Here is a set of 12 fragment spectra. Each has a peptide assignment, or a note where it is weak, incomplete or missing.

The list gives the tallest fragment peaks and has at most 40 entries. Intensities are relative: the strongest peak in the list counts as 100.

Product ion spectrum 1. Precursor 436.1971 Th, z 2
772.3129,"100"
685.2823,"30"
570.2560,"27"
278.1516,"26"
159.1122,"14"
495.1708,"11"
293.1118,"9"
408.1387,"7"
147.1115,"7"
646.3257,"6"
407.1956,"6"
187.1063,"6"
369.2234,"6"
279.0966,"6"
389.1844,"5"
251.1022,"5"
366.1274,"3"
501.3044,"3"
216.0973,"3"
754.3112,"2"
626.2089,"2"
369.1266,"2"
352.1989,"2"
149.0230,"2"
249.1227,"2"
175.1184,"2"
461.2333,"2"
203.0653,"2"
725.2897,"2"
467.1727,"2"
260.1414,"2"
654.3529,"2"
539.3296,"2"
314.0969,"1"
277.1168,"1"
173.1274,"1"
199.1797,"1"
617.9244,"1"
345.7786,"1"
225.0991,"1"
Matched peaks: y1+ at 147.11, y2+ at 278.15, y3+ at 407.20, y4+ at 570.26, y5+ at 685.28, y6+ at 772.31, b2+ at 187.11, y2-H2O+ at 260.14, y3-H2O+ at 389.18, y4-NH3++ at 277.12, y6-H2O+ at 754.31, a2+ at 159.11, internal SD at 203.07, internal DY-CO at 251.10, internal DY at 279.10, internal YE at 293.11, internal SDY at 366.13, internal DYE at 408.14, internal SDYE at 495.17
Interpretation: VSDYEMK
Probability: 99%
Modified residues: none | Share of listed intensity explained: 85% | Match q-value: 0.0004 | Neutral mass: 870.380 Da

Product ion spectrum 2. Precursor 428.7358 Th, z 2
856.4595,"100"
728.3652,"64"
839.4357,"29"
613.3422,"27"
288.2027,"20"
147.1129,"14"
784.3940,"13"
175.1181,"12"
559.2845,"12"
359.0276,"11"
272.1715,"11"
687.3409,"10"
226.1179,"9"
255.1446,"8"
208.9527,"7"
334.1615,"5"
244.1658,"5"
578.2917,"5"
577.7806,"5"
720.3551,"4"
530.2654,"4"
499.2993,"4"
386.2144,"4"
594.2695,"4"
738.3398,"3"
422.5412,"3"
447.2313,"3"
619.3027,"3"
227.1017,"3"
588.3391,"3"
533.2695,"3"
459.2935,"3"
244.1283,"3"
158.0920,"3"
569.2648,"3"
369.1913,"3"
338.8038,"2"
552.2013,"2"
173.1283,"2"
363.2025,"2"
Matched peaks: y1+ at 175.12, y2+ at 272.17, y3+ at 386.21, y4+ at 499.30, y5+ at 613.34, y6+ at 728.37, b2+ at 244.13, y1-NH3+ at 158.09, y2-NH3+ at 255.14, y3-NH3+ at 369.19, b2-H2O+ at 226.12, b2-NH3+ at 227.10, p+ at 856.46
Interpretation: KDNLNPR
Probability: 99%
Modified residues: none | Share of listed intensity explained: 58% | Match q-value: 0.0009 | Neutral mass: 855.457 Da

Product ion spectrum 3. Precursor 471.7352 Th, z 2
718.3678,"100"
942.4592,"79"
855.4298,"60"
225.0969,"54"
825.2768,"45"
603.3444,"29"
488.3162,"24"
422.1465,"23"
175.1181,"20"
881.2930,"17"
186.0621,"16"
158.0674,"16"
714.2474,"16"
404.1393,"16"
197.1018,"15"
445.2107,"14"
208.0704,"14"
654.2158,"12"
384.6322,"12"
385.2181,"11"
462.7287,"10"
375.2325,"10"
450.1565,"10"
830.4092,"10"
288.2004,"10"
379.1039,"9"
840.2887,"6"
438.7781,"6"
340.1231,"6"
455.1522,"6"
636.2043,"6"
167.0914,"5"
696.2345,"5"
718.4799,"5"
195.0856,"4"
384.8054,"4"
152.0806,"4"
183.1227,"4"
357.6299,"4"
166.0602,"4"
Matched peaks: y1+ at 175.12, y3+ at 375.23, y4+ at 488.32, y5+ at 603.34, y6+ at 718.37, y7+ at 855.43, b2+ at 225.10, b3+ at 340.12, b4+ at 455.15, a2+ at 197.10, p-H2O++ at 462.73, p+ at 942.46
Interpretation: SHDDIVTR
Probability: 99%
Modified residues: none | Share of listed intensity explained: 57% | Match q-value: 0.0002 | Neutral mass: 941.456 Da

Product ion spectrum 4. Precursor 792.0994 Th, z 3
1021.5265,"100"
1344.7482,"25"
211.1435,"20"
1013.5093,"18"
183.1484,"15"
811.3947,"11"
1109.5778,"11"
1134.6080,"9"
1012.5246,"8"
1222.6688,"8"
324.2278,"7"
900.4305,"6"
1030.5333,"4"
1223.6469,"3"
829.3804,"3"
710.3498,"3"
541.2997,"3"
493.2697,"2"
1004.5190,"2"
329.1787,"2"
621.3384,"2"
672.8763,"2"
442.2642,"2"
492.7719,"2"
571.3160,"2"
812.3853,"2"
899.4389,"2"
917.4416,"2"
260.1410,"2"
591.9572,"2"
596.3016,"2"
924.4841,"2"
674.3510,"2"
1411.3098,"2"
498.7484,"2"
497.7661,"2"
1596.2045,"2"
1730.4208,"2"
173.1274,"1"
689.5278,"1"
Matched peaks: y5+ at 596.30, y6+ at 710.35, y7+ at 811.39, y8+ at 924.48, y9+ at 1021.53, y10+ at 1134.61, y12+ at 1344.75, y12++ at 672.88, b8+ at 917.44, b9+ at 1030.53, b7-NH3+ at 829.38, b8-H2O+ at 899.44, b8-NH3+ at 900.43, b9-H2O+ at 1012.52, b9-NH3+ at 1013.51, b10-H2O+ at 1109.58, b11-H2O+ at 1222.67, b11-NH3+ at 1223.65, internal IP-CO at 183.15, internal IP at 211.14, internal MK at 260.14, internal IPI at 324.23, internal ITN at 329.18
Interpretation: QPMKPTYAIPIIPITNSSQFK
Probability: 90%
Modified residues: none | Share of listed intensity explained: 90% | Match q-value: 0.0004 | Neutral mass: 2373.276 Da

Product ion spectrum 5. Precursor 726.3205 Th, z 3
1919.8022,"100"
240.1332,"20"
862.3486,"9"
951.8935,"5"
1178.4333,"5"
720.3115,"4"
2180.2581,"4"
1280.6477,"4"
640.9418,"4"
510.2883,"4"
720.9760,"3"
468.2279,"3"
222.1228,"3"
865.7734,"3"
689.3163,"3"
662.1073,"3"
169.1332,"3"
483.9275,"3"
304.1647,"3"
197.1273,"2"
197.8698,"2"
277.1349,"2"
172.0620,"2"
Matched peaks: y2+ at 304.16, y9+ at 1178.43, y14++ at 862.35, y16+ at 1919.80, y16-NH3++ at 951.89, b2-H2O+ at 240.13, p-H2O+++ at 720.31, internal PV-CO at 169.13, internal PV at 197.13
Interpretation: EKPVTDSNKDEEDQEEER
Probability: 60%
Neutral mass: 2175.940 Da

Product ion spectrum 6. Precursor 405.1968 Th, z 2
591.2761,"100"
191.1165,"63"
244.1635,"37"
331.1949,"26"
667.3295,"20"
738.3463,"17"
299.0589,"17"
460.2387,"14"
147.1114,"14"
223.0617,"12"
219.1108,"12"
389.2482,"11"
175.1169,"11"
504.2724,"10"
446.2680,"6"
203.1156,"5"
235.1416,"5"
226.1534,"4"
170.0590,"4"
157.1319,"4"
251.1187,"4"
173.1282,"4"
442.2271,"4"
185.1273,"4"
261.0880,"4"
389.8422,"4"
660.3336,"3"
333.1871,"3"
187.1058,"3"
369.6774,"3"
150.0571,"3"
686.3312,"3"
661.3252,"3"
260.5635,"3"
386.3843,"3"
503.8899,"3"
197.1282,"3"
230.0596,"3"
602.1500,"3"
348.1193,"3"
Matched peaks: y1+ at 147.11, y2+ at 244.16, y3+ at 331.19, y4+ at 460.24, y5+ at 591.28, y6+ at 738.35, y6++ at 369.68, b2+ at 219.11, y2-H2O+ at 226.15, y4-H2O+ at 442.23, a2+ at 191.12, internal ME at 261.09, internal MES at 348.12
Interpretation: AFMESPK
Probability: 99%
Modified residues: none | Share of listed intensity explained: 66% | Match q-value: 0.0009 | Neutral mass: 808.379 Da

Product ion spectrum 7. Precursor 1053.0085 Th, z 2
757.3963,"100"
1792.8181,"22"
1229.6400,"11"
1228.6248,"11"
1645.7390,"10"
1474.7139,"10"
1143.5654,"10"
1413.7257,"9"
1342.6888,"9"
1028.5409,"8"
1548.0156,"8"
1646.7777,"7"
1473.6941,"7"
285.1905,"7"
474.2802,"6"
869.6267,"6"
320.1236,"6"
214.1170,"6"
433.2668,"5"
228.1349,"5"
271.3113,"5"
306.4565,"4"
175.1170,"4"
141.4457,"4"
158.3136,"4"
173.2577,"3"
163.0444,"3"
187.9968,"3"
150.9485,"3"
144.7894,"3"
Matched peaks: y1+ at 175.12, y3+ at 474.28, y6+ at 757.40, y9+ at 1028.54, y10+ at 1143.57, y12+ at 1342.69, y13+ at 1473.69, y15+ at 1645.74, y16+ at 1792.82, b3+ at 214.12, internal FGD at 320.12
Interpretation: GVGVFGDMAQDTGIPADIWR
Probability: 99%
Modified residues: none | Share of listed intensity explained: 63% | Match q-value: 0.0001 | Neutral mass: 2104.002 Da

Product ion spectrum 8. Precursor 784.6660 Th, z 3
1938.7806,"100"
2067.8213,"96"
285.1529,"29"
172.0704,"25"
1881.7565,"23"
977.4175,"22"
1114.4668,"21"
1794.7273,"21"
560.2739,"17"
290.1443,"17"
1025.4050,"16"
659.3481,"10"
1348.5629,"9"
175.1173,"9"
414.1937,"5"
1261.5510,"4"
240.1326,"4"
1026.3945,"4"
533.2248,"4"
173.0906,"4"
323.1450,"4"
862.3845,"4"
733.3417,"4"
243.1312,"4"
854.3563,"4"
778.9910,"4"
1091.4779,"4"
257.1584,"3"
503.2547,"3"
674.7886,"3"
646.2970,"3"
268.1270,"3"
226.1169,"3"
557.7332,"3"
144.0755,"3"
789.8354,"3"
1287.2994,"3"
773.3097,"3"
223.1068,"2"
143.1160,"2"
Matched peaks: y1+ at 175.12, y2+ at 290.14, y4+ at 533.22, y6+ at 733.34, y7+ at 862.38, y8+ at 977.42, y9+ at 1114.47, y9++ at 557.73, y10+ at 1261.55, y11+ at 1348.56, y11++ at 674.79, y13++ at 789.84, y14++ at 854.36, y15+ at 1794.73, y16+ at 1881.76, y17+ at 1938.78, y18+ at 2067.82, b2+ at 172.07, b3+ at 285.15, b4+ at 414.19, y18-H2O++ at 1025.41, b3-NH3+ at 268.13, a2+ at 144.08, a3+ at 257.16, p-NH3+++ at 778.99, internal LE at 243.13
Interpretation: NGLEGSSEETSFHDESLQDDR
Probability: 99%
Modified residues: none | Share of listed intensity explained: 87% | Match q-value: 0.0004 | Neutral mass: 2350.976 Da

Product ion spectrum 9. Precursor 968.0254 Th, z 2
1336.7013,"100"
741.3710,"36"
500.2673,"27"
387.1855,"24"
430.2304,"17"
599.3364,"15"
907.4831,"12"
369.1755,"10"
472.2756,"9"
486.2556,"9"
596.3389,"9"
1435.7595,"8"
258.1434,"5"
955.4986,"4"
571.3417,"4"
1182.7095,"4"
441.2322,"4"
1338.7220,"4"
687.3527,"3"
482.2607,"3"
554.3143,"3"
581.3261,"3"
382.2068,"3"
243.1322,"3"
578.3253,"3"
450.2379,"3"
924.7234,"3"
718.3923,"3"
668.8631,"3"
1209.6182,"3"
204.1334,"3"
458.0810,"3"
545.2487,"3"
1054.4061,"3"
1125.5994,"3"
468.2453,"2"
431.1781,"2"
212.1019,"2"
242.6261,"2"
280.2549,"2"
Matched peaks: y12+ at 1435.76, y12++ at 718.39, b2+ at 243.13, b4+ at 387.19, b5+ at 500.27, b4-H2O+ at 369.18, b5-H2O+ at 482.26, a5+ at 472.28, internal GSL at 258.14
Interpretation: LEGSLQTHFLLSSLHPR
Probability: 60%
Neutral mass: 1934.036 Da

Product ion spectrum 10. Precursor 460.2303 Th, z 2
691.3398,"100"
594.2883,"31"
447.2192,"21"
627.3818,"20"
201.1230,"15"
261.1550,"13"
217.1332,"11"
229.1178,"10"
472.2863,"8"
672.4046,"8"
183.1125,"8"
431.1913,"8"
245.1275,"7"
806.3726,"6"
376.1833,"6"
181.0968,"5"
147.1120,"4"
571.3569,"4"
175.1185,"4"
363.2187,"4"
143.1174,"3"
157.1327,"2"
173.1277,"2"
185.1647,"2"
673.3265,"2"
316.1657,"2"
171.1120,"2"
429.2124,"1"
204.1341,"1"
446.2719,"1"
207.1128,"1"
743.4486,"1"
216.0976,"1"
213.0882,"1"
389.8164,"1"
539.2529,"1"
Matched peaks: y1+ at 147.11, y2+ at 204.13, y3+ at 261.16, y4+ at 376.18, y5+ at 447.22, y6+ at 594.29, y7+ at 691.34, y8+ at 806.37, b2+ at 229.12, y5-H2O+ at 429.21, y7-H2O+ at 673.33, a2+ at 201.12, internal DP at 213.09, internal PF-CO at 217.13, internal PF at 245.13, internal PFA at 316.17, internal DPFA at 431.19
Interpretation: LDPFADGGK
Probability: 99%
Modified residues: none | Share of listed intensity explained: 76% | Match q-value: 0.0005 | Neutral mass: 918.446 Da

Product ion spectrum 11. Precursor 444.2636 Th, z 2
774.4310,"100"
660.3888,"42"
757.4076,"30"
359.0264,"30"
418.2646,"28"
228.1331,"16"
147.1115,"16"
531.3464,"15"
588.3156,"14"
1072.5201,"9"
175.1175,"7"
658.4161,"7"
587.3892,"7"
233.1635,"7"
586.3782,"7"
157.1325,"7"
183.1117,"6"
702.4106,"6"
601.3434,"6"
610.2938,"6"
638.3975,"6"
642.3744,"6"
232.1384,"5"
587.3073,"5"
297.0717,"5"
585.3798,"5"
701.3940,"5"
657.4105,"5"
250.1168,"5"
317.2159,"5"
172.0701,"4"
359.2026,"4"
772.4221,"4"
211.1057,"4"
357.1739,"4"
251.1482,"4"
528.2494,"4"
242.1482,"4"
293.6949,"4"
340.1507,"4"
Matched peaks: y1+ at 147.11, y3+ at 317.22, y4+ at 418.26, y5+ at 531.35, y6+ at 660.39, y7+ at 774.43, b2+ at 228.13, b3+ at 357.17, y6-H2O+ at 642.37, y7-NH3+ at 757.41, b2-NH3+ at 211.11, b3-NH3+ at 340.15
Interpretation: INELTGIK
Probability: 99%
Modified residues: none | Share of listed intensity explained: 59% | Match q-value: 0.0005 | Neutral mass: 886.513 Da

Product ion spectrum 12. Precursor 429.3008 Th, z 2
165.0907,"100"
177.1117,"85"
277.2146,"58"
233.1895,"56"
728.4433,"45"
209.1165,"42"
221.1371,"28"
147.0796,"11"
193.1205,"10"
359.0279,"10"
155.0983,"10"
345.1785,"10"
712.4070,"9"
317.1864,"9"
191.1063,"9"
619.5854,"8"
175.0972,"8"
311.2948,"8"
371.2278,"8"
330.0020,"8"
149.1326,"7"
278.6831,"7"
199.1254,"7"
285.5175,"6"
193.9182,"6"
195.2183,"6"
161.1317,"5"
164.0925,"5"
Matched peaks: nothing assigned
Interpretation: unassigned
Neutral mass: 856.587 Da

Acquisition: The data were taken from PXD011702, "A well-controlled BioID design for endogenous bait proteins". The sample was obtained from Homo sapiens. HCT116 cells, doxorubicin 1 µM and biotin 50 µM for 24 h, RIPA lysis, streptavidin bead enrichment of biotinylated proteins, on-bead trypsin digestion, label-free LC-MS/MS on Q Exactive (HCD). Proteins were cut into peptides with trypsin. The spectra were recorded on Q Exactive. The software merged each recognised isotope cluster into one peak at charge 1.